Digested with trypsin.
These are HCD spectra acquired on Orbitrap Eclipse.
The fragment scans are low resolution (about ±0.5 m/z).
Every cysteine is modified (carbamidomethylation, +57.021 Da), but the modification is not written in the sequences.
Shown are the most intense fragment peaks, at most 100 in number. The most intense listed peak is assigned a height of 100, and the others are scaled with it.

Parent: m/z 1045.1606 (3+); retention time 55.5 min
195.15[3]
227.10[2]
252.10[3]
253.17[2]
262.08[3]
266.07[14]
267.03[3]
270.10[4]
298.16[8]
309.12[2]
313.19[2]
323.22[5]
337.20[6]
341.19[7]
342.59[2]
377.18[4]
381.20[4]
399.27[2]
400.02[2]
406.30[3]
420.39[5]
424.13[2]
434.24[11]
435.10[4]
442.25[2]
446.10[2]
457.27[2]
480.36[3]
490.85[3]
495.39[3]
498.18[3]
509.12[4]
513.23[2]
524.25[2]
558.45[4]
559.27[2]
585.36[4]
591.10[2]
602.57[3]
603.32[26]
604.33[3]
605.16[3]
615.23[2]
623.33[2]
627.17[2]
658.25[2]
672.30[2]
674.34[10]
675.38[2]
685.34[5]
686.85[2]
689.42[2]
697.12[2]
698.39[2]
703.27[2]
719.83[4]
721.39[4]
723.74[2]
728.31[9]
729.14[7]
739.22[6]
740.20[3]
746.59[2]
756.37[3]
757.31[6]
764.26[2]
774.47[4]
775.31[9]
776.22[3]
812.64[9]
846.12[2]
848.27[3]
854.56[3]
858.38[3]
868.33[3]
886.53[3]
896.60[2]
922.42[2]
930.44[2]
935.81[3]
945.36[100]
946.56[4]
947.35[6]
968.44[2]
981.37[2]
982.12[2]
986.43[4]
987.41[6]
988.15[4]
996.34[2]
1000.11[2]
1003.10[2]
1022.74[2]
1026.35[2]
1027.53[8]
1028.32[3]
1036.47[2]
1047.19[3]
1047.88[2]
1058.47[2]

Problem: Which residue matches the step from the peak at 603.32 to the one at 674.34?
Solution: The separation is 71.02, consistent with alanine (A) at residue mass 71.04.

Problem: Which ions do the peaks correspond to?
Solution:
- y2, 262.08
- y3, 377.18
- y5, 603.32
- y5+i, 604.33
- b7, 658.25
- y6, 674.34
- y6+i, 675.38
- y15(2+), 728.31
- y7, 775.31
- y7+i, 776.22
- y17(2+), 812.64
- b9-H2O, 868.33
- b9, 886.53
- y20(2+), 945.36
- y9, 947.35
- b22(2+), 1058.47

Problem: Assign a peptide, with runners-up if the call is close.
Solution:
1) STAPEATVECAQPPAPAPATAPATATAPEDDK (prob. 0.99)

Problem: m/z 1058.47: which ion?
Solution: The signal at m/z 1058.47 corresponds to b22(2+), namely the first 22 residues (STAPEATVECAQPPAPAPATAP), charge 2+.

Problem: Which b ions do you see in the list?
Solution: b7, b9 and b22.